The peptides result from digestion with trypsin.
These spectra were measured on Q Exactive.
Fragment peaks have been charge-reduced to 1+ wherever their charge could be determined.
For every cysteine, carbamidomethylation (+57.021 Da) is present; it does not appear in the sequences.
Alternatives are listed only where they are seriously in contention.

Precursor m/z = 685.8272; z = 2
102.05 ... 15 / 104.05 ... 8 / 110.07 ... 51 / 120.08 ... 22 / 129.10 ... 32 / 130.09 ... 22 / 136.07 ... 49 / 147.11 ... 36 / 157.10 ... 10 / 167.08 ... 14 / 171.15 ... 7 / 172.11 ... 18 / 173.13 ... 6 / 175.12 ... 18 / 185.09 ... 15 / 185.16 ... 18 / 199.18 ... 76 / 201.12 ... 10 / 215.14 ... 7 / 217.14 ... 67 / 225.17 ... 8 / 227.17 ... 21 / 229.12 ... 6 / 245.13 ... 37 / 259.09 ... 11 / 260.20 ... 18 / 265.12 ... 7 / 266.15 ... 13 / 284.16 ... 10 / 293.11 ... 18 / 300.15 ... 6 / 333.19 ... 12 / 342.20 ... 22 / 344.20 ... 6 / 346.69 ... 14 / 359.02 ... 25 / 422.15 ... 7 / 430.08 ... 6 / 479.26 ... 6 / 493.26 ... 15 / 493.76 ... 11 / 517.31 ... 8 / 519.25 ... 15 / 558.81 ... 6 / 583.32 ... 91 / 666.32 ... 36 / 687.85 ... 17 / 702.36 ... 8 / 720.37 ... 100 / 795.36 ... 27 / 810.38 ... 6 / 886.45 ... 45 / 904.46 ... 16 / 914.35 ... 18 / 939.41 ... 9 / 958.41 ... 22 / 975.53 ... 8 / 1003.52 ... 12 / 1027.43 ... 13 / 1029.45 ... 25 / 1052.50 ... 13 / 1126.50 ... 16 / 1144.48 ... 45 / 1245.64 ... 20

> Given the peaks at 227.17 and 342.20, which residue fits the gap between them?
Here the gap is 115.03, a match for aspartate (D) with its residue mass of 115.03.

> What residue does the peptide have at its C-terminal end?
R, arginine.

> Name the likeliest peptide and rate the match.
LIDAYEFGETGR (90%)

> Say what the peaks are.
| m/z | ion |
|---|---|
| 199.18 | a2 |
| 136.07 | imm. Y |
| 1144.48 | y10 |
| 666.32 | y6 |
| 795.36 | y7 |
| 1029.45 | y9 |
| 342.20 | b3 |
| 958.41 | y8 |
| 120.08 | imm. F |
| 227.17 | b2 |
| 175.12 | y1 |
| 519.25 | y5 |
| 102.05 | imm. E |
| 333.19 | y3 |
| 300.15 | int(IDA) |

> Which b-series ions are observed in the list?
b2 and b3.

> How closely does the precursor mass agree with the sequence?
The computed m/z is 685.8330; the error is therefore -8.4 ppm.

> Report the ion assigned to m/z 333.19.
The signal at m/z 333.19 corresponds to y3, namely the last 3 residues (TGR), charge 1+.